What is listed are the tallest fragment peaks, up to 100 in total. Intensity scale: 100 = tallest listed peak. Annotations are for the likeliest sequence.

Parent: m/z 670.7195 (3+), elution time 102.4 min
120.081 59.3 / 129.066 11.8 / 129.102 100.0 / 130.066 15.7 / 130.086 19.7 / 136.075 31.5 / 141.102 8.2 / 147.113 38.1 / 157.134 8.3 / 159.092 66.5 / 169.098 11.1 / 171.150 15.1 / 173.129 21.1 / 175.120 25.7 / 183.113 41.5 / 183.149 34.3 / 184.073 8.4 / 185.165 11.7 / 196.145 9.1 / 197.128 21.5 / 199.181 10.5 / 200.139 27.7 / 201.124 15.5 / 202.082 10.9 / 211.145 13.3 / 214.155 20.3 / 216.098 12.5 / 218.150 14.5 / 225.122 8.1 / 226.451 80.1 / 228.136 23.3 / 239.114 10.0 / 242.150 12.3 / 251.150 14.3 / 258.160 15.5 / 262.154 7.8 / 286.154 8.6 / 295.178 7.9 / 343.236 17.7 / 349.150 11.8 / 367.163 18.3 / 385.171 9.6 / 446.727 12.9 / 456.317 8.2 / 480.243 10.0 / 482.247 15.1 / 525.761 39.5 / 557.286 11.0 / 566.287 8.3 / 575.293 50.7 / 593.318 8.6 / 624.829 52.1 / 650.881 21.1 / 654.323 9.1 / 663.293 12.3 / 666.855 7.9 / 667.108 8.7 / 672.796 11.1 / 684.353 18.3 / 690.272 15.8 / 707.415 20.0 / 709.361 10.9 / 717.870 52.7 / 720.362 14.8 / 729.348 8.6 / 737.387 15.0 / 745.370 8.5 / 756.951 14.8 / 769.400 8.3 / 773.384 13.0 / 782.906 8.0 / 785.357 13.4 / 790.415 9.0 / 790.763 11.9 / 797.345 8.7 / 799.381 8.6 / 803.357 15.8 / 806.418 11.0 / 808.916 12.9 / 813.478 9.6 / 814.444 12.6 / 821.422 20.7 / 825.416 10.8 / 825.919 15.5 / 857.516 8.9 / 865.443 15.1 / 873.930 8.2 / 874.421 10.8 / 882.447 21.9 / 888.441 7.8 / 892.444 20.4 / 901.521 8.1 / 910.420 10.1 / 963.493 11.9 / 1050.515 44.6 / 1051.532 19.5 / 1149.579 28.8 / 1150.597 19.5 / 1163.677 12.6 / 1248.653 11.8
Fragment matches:
- 129.102: y1-H2O
- 130.086: y1-NH3
- 147.113: y1
- 183.113: a2
- 343.236: y3
- 367.163: b4-H2O
- 385.171: b4
- 456.317: y4
- 480.243: b5-H2O
- 650.881: y11++
- 707.415: y12++
- 756.951: y13++
- 769.400: b14-NH3++
- 813.478: y14++
- 1163.677: y10
First choice: (pyro)-QVSSLVLHIEEAHKLPVK (0.90)
PTMs: cyclisation to pyroglutamate on the N-terminus | Formula: C92H152N24O26 | Bond coverage: 8 of 17 | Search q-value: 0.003 | Observed mass: 2009.137 Da

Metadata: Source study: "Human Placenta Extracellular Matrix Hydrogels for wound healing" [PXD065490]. Sample from Homo sapiens. Peptides were produced with trypsin as the protease. MS/MS acquired on Orbitrap Exploris 480.